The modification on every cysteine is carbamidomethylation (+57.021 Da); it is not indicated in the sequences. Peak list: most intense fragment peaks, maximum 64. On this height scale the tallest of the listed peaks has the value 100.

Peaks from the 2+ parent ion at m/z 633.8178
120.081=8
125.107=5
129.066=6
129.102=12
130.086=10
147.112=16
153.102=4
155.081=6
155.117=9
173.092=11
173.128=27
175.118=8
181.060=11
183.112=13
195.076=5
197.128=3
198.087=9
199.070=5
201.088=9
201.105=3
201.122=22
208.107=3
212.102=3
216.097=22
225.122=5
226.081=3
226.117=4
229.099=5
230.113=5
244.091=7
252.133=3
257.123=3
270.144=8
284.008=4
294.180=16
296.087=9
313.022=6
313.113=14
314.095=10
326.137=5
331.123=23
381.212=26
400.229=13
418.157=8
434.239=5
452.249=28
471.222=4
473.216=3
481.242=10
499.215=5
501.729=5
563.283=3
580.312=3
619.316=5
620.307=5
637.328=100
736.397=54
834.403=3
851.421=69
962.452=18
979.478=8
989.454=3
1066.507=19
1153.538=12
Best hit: LSSQDVGQASFK
Match probability: 99%
Mods: none; Molecular formula: C54H87N15O20; Monoisotopic mass: 1265.6252 Da; Precursor mass error: -3.3 ppm; Matched intensity: 76%; Source protein: tRNA (adenine(37)-N6)-methyltransferase (TRMO, Q9BU70)
Interpreted peaks:
m/z 147.112: y1 +K
m/z 294.180: y2 +F
m/z 381.212: y3 +S
m/z 452.249: y4 +A
m/z 580.312: y5 +Q
m/z 637.328: y6 +G
m/z 736.397: y7 +V
m/z 851.421: y8 +D
m/z 979.478: y9 +Q
m/z 1066.507: y10 +S
m/z 1153.538: y11 +S
m/z 201.122: b2 +LS
m/z 129.102: y1-H2O
m/z 130.086: y1-NH3
m/z 434.239: y4-H2O
m/z 563.283: y5-NH3
m/z 619.316: y6-H2O
m/z 620.307: y6-NH3
m/z 834.403: y8-NH3
m/z 962.452: y9-NH3
m/z 481.242: y9-H2O^2
m/z 183.112: b2-H2O
m/z 270.144: b3-H2O
m/z 173.128: a2
m/z 198.087: int SQ-H2O
m/z 216.097: int SQ
m/z 244.091: int QD
m/z 257.123: int GQA
m/z 313.113: int SQD-H2O
m/z 331.123: int SQD
m/z 418.157: int SSQD
m/z 120.081: immonium F

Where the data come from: Species: Homo sapiens. Ion dissociation was performed by HCD.